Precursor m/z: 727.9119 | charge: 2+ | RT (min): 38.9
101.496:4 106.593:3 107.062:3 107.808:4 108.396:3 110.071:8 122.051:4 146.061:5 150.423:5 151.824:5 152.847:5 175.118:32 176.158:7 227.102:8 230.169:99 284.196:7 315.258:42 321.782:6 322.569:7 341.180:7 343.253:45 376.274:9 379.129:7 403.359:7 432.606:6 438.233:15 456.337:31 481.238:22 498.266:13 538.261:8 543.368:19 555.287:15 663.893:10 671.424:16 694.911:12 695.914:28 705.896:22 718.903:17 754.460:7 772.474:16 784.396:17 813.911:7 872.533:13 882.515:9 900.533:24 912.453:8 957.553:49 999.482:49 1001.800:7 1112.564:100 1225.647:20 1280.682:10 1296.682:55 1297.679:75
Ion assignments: 175.118 = y_1 +R, 498.266 = y_4 +PPE, 555.287 = y_5 +G, 784.396 = y_7 +TQ, 912.453 = y_8 +Q, 999.482 = y_9 +S, 1112.564 = y_10 +L, 343.253 = b_1 +(tmt)-I, 456.337 = b_2 +L, 543.368 = b_3 +S, 671.424 = b_4 +Q, 772.474 = b_5 +T, 900.533 = b_6 +Q, 957.553 = b_7 +G, 481.238 = y_4-NH3, 538.261 = y_5-NH3, 754.460 = b_5-H2O, 882.515 = b_6-H2O, 315.258 = a_1, 872.533 = a_6, 718.903 = p-H2O 2+, 227.102 = int(PE), 230.169 = intact tag
Assignment: (tmt)-ILSQTQGPPER
Assignment confidence: 99%
Other candidates: n/a
Mods: a TMT 6/10/11-plex tag on the N-terminus; Molecular formula: C60[13C]4H108N17[15N]O20; Matched intensity: 64%; Bonds covered: 8 of 10; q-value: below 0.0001; Source protein: Xylulose kinase (XYLB, A0ABI7WP69); Residues: 527-537

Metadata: This one is from Felis catus. Digested with trypsin. Instrument of acquisition: Orbitrap Fusion Lumos.